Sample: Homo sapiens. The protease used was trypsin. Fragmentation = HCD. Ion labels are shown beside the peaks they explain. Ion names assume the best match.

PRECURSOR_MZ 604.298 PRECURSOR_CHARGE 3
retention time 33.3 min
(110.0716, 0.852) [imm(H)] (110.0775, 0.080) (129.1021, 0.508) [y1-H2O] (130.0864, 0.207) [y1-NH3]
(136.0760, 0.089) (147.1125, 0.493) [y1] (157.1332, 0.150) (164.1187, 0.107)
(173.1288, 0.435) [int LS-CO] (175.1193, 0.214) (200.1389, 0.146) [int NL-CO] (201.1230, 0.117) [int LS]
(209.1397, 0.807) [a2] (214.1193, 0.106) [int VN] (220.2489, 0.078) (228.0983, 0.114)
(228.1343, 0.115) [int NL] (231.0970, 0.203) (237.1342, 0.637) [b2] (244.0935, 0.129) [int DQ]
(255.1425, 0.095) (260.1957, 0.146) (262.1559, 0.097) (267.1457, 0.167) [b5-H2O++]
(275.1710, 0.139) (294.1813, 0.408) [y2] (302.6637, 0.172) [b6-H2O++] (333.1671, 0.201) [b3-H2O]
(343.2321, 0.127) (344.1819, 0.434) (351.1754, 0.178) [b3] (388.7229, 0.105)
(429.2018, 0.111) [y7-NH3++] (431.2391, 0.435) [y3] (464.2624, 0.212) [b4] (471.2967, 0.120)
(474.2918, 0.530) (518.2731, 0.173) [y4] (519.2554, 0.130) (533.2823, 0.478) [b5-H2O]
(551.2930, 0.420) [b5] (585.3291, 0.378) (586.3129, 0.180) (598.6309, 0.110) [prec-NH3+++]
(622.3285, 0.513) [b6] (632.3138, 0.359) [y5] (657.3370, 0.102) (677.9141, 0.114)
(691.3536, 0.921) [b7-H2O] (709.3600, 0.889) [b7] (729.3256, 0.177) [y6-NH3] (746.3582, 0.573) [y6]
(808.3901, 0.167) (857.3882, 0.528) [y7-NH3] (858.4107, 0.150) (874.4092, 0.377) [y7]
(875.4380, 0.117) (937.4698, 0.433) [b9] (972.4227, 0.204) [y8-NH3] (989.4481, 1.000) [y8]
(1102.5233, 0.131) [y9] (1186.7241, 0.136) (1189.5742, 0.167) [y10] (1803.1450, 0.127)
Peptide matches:
- HVNLSASLDQNNSHFK	0.99
Molecular formula: C77H119N25O26 | Matched intensity: 76% | Bond coverage: 14 of 15 | Protein's organism: Homo sapiens | Observed mass: 1809.872 Da | Order not fixed by the main ion series: H1-V2